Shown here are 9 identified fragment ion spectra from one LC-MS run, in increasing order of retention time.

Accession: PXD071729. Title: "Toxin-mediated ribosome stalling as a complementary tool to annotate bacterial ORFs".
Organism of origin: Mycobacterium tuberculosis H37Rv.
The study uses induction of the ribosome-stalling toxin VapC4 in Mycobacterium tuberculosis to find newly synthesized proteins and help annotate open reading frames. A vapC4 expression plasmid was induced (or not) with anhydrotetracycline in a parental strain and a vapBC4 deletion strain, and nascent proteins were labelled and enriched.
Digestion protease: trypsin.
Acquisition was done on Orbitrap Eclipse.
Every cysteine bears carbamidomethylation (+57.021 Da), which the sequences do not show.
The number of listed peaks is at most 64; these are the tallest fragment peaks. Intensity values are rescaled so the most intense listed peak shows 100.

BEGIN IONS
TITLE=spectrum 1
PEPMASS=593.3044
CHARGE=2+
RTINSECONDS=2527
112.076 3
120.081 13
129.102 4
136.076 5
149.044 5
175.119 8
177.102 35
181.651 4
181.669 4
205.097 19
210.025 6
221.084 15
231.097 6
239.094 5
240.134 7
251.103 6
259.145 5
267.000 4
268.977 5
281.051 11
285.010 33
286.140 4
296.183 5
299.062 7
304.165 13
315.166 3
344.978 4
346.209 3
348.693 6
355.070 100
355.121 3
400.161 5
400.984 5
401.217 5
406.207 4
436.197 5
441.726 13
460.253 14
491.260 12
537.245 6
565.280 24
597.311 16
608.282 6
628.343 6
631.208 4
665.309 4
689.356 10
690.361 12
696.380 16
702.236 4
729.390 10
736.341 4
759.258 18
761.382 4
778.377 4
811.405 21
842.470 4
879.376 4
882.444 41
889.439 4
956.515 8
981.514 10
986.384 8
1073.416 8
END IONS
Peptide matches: {"GFVADVHNAGAK": "secure"}
Mods: none
Bonds covered: 7 of 11
Organism: Mycobacterium tuberculosis
Order not fixed by the main ion series: G1-F2, A9-K12
Peaks accounted for: 346.21 y4; 460.25 y5; 597.31 y6; 696.38 y7; 348.69 y7^2+; 811.41 y8; 406.21 y8^2+; 882.44 y9; 441.73 y9^2+; 981.51 y10; 491.26 y10^2+; 205.10 b2; 304.17 b3; 129.10 y1-H2O; 177.10 a2; 286.14 int. VAD; 120.08 imm. F

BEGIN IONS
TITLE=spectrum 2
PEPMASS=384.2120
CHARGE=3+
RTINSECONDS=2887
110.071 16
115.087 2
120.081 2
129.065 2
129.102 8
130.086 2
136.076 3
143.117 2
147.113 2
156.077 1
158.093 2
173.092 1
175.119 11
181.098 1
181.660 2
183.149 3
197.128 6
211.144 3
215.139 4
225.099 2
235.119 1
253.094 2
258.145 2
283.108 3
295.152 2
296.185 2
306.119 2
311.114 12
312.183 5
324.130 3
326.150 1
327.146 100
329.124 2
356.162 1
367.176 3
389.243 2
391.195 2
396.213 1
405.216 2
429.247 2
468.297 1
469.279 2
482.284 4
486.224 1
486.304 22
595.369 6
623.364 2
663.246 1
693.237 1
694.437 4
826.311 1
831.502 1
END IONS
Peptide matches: {"ELVADHPTLR": "probable"}
Mods: none
Bonds covered: 4 of 9
Organism: Mycobacterium tuberculosis
Order not fixed by the main ion series: E1-V3, A4-D5, P7-L9
Peaks accounted for: 175.12 y1; 486.30 y4; 623.36 y5; 312.18 y5^2+; 405.22 y7^2+; 158.09 y1-NH3; 468.30 y4-H2O; 469.28 y4-NH3; 396.21 y7-H2O^2+; 215.14 a2; 324.13 int. ADH; 110.07 imm. H

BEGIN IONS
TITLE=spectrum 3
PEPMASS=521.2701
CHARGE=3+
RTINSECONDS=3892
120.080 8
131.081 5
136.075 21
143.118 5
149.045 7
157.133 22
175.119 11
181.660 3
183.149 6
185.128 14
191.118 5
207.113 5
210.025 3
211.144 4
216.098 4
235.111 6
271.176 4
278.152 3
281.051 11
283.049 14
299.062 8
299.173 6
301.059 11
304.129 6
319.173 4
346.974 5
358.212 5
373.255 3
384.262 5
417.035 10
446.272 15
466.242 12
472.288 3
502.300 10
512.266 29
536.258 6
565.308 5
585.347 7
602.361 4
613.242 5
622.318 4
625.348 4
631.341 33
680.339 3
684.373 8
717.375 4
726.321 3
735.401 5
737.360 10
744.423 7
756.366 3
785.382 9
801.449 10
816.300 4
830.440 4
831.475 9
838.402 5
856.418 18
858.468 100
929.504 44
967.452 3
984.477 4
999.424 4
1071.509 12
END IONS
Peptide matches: {"AFGGPTVTNDGVTVAR": "probable"}
Mods: none
Bonds covered: 4 of 15
Organism: Mycobacterium tuberculosis
Order not fixed by the main ion series: A1-N9, G11-V12, T13-A15
Peaks accounted for: 175.12 y1; 446.27 y4; 602.36 y6; 717.38 y7; 585.35 y6-NH3; 737.36 y15-NH3^2+; 191.12 a2; 120.08 imm. F
Another precursor seems to contribute: VHSECLTGDVFGSR [z=3] - 319.17 y3; 466.24 y4; 565.31 y5; 613.24 b5; 680.34 y6; 726.32 b6; 838.40 y8; 999.42 b9

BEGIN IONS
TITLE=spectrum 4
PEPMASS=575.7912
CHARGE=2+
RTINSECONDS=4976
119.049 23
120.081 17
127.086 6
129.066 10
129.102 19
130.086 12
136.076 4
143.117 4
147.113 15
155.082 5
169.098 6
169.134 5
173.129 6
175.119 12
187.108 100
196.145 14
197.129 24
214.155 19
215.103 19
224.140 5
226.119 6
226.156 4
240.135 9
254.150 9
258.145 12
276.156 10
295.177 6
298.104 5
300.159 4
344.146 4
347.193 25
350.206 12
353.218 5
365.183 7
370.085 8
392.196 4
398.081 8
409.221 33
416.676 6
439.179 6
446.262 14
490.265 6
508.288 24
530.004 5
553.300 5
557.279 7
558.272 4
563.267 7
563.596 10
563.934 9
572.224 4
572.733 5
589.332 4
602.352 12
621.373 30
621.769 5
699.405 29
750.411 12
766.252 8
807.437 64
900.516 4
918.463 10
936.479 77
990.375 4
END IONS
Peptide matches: {"DVEGELVSFR": "secure"}
Mods: none
Bonds covered: 7 of 9
Organism: Mycobacterium tuberculosis
Order not fixed by the main ion series: D1-V2, S8-F9
Peaks accounted for: 175.12 y1; 409.22 y3; 508.29 y4; 621.37 y5; 750.41 y6; 807.44 y7; 936.48 y8; 215.10 b2; 344.15 b3; 392.20 y3-NH3; 918.46 y8-H2O; 187.11 a2; 300.16 int. GEL; 120.08 imm. F

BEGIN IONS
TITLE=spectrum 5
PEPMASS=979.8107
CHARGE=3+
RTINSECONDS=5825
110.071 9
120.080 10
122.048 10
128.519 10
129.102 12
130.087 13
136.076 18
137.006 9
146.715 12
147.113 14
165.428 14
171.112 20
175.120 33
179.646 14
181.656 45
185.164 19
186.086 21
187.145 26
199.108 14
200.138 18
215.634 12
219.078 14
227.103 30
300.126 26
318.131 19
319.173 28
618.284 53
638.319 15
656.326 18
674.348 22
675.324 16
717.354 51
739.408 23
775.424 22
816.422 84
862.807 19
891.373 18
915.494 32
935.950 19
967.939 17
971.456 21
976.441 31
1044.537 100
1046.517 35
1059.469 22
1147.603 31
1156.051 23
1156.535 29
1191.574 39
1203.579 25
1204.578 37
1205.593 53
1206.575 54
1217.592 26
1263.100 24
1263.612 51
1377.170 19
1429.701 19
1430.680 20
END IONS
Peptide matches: {"GQNLLTGYIRDNYPDGNMVVVSPDSGR": "secure"}
Mods: none
Bonds covered: 14 of 26
Organism: Mycobacterium tuberculosis
Order not fixed by the main ion series: G1-Q2, G7-Y13, P14-D15, G16-N17, S22-D24, S25-G26
Peaks accounted for: 175.12 y1; 319.17 y3; 618.28 y6; 717.35 y7; 816.42 y8; 915.49 y9; 1046.52 y10; 1217.59 y12; 1429.70 y14; 1156.05 y21^2+; 1206.58 y22^2+; 1263.10 y23^2+; 186.09 b2; 300.13 b3; 136.08 imm. Y; 1263.61 y23^2+ isotope

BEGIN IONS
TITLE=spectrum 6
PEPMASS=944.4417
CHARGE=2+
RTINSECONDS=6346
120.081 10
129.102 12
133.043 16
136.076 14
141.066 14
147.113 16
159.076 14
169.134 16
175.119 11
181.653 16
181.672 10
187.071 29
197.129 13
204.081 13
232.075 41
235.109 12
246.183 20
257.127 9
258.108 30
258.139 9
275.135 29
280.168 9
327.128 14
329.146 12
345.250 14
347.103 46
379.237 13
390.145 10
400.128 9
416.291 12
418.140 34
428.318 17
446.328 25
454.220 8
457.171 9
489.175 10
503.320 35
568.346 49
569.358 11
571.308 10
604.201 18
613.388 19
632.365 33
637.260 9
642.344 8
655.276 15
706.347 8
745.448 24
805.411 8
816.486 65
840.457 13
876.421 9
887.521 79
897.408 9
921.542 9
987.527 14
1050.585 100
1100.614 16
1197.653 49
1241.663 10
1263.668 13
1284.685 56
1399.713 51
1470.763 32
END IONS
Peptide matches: {"GEACADSFYAALESAVVK": "secure"}
Mods: only the fixed ones
Bonds covered: 16 of 17
Organism: Mycobacterium tuberculosis
Order not fixed by the main ion series: G1-E2
Peaks accounted for: 147.11 y1; 246.18 y2; 345.25 y3; 416.29 y4; 503.32 y5; 632.37 y6; 745.45 y7; 816.49 y8; 887.52 y9; 1050.59 y10; 1197.65 y11; 1284.69 y12; 1399.71 y13; 1470.76 y14; 187.07 b2; 258.11 b3; 418.14 b4; 489.18 b5; 604.20 b6; 129.10 y1-H2O; 400.13 b4-H2O; 159.08 a2; 390.15 a4; 204.08 int. AC-CO; 232.08 int. AC; 235.11 int. SF; 347.10 int. CAD; 120.08 imm. F; 133.04 imm. C(cam); 136.08 imm. Y

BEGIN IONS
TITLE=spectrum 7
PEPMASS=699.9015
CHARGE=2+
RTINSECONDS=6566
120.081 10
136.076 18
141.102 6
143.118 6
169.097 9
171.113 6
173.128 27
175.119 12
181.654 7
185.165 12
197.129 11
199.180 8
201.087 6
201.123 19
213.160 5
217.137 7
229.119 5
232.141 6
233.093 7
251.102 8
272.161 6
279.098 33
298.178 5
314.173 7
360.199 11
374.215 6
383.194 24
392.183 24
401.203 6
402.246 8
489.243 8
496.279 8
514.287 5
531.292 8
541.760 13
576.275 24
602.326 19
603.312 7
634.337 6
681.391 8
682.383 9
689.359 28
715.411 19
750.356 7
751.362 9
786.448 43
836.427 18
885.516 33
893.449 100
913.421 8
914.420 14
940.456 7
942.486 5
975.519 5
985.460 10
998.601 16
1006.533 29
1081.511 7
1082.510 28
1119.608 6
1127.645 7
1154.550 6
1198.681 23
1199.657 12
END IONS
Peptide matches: {"TVAELVAIAEGIGR": "probable", "VTAIEGLLQTTPR": "outside chance"}
Mods: none
Bonds covered: 11 of 13
Order not fixed by the main ion series: T1-V2, G11-I12
Peaks accounted for (top candidate): 175.12 y1; 232.14 y2; 402.25 y4; 531.29 y5; 602.33 y6; 715.41 y7; 786.45 y8; 885.52 y9; 998.60 y10; 1127.65 y11; 1198.68 y12; 201.12 b2; 272.16 b3; 401.20 b4; 514.29 b5; 383.19 b4-H2O; 496.28 b5-H2O; 173.13 a2; 314.17 int. AEL
Another precursor seems to contribute: YDLLGFLSEGAGR [z=2] - 279.10 b2; 360.20 y4; 392.18 b3; 489.24 y5; 576.28 y6; 689.36 y7; 836.43 y8; 893.45 y9; 1006.53 y10

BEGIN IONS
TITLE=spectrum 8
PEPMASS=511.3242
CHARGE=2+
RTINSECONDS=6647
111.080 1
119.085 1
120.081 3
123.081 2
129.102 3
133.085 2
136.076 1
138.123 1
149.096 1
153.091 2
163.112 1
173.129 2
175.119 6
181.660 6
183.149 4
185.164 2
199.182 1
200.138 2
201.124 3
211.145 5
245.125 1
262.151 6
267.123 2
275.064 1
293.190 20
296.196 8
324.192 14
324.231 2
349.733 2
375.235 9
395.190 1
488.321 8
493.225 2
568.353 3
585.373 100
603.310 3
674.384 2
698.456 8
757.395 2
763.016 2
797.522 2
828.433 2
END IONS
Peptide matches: {"[Gln->pyro-Glu]-QLVLPLISR": "secure"}
Mods: cyclisation to pyroglutamate on the N-terminus
Bonds covered: 7 of 8
Organism: Mycobacterium tuberculosis
Order not fixed by the main ion series: Q1-L2
Peaks accounted for: 175.12 y1; 262.15 y2; 375.24 y3; 488.32 y4; 585.37 y5; 293.19 y5^2+; 698.46 y6; 349.73 y6^2+; 797.52 y7; 324.19 b3; 245.13 y2-NH3; 296.20 a3; 173.13 int. IS-CO; 183.15 int. LP-CO; 201.12 int. IS; 211.15 int. LP; 324.23 int. LPL

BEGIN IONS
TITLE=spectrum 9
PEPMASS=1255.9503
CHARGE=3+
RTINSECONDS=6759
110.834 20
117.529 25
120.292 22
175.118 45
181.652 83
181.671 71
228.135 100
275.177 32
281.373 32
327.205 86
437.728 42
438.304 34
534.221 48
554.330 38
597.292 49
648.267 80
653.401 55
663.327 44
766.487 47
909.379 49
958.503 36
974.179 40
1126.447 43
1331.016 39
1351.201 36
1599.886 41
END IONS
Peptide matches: {"VQVLGGVLTTPELAADAAATAQTSQFVM[Oxidation]AM[Oxidation]INDEDR": "probable"}
Mods: oxidation on M28 and oxidation on M30
Bonds covered: 9 of 35
Organism: Mycobacterium tuberculosis
Order not fixed by the main ion series: V1-Q2, L4-G6, T9-V27, M28-I31, D33-D35
Peaks accounted for: 175.12 y1; 534.22 y4; 648.27 y5; 1126.45 y9; 228.14 b2; 327.21 b3; 554.33 b6; 653.40 b7; 766.49 b8; 597.29 int. PELAAD